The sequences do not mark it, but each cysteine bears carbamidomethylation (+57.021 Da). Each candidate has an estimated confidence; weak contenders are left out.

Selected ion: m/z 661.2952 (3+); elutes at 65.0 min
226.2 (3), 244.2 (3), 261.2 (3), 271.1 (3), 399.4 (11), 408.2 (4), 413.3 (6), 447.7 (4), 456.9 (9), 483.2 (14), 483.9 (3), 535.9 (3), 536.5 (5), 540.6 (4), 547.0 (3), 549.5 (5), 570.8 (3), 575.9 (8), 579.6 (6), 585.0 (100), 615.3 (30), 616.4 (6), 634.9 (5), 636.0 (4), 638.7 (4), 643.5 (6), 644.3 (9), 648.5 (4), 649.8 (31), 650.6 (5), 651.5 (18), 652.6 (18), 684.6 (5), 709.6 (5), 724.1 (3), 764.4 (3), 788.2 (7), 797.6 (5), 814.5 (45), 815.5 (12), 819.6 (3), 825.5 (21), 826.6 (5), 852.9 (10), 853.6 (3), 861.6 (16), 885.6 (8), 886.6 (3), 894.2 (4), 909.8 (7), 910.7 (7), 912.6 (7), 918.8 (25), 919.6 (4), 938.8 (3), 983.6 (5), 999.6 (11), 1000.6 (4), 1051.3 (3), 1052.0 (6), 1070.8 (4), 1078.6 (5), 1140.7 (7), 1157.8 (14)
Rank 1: HSETCPISANAYDQFNK
Confidence: firm, 99%
Mods: only the fixed ones | Calculated monoisotopic mass: 1980.8636 Da | Precursor error: +0.1 ppm | Intensity explained: 63% | Protein match: Uncharacterized protein (NWMN_0710, A0A0H3K7K9) | Species: Staphylococcus aureus | Precursor neutral mass: 1980.864 Da
Fragment assignments: y2 (261.2), b7++ (413.3), b8++ (456.9), y9++ (535.9), b10++ (549.5), b11-H2O++ (575.9), y10++ (579.6), b11++ (585.0), b5 (615.3), b5 isotope (616.4), y5 (651.5), y12++ (684.6), b13++ (724.1), y13++ (764.4), y6 (814.5), y6 isotope (815.5), b7 (825.5), b7 isotope (826.6), b15++ (861.6), y7 (885.6), y7 isotope (886.6), b8 (912.6), b16++ (918.8), b9 (983.6), y8 (999.6), y8 isotope (1000.6), y10 (1157.8)

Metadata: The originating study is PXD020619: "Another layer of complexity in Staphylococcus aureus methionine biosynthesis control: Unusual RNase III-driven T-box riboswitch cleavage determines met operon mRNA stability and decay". The specimen is from Staphylococcus aureus subsp. aureus str. Newman. Enzyme used for proteolysis: trypsin. Dissociation method: CID. Expect fragment mass errors of up to 0.5 m/z.